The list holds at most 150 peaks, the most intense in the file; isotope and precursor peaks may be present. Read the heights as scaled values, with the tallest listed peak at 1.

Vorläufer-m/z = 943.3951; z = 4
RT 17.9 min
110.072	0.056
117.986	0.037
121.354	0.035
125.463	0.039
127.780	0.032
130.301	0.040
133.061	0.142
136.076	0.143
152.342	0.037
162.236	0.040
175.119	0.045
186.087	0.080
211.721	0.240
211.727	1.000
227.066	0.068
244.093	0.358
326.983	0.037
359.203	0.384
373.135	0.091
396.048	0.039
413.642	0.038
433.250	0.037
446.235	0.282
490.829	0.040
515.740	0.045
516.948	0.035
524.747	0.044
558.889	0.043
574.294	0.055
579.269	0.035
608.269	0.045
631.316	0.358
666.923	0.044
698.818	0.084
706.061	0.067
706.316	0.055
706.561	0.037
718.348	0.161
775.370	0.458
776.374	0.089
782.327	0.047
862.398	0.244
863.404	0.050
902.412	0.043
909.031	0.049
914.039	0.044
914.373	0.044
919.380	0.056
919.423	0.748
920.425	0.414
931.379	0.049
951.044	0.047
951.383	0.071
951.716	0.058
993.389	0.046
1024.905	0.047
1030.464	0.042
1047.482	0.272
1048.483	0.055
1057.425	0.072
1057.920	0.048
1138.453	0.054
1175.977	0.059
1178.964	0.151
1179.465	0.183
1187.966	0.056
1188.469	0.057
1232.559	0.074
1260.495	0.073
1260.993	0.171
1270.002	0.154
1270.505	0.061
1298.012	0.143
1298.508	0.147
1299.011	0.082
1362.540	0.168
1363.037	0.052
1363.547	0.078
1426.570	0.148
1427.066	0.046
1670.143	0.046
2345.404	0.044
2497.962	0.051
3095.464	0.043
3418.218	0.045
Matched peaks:
175.119  y1
359.203  y3
446.235  y4
574.294  y5
631.316  y6
718.348  y7
775.370  y8
862.398  y9
919.423  y10
1047.482  y11
1232.559  y13
244.093  b2
373.135  b3
993.389  b21^2+
1057.425  b22^2+
1187.966  b25^2+
1298.012  b27^2+
951.044  b29^3+
579.269  y12-H2O^2+
608.269  y13-NH3^2+
227.066  b2-NH3
1178.964  b25-H2O^2+
1260.495  b26-H2O^2+
1260.993  b26-NH3^2+
186.087  internal-GQ
110.072  immonium H
136.076  immonium Y
776.374  y8 M+1
863.404  y9 M+1
920.425  y10 M+1
951.383  b29^3+ M+1
951.716  b29^3+ M+2
1048.483  y11 M+1
1057.920  b22^2+ M+1
1179.465  b25-H2O^2+ M+1
1188.469  b25^2+ M+1
1298.508  b27^2+ M+1
1299.011  b27^2+ M+2
Peptide candidates:
* DQEGSSTGQSSSHGQHGSGSSQSSSYGQQGSGSGQSPSR with an M+1 precursor - 80%
* DQEGSSTGQSSSHGQHGSGSSQSSSYGQ(deam)QGSGSGQSPSR - 5%
From protein: Hornerin (HRNR, Q86YZ3)
Species: Homo sapiens
Observed mass: 3769.551 Da (M+1 peak)

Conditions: Biological source: Homo sapiens. Sample details: strain: U2OS; material: cells; extract: SUMO-modified peptides enriched; method: Q Exactive HF, fractionated; fraction: fraction 1. The fragments were produced by HCD.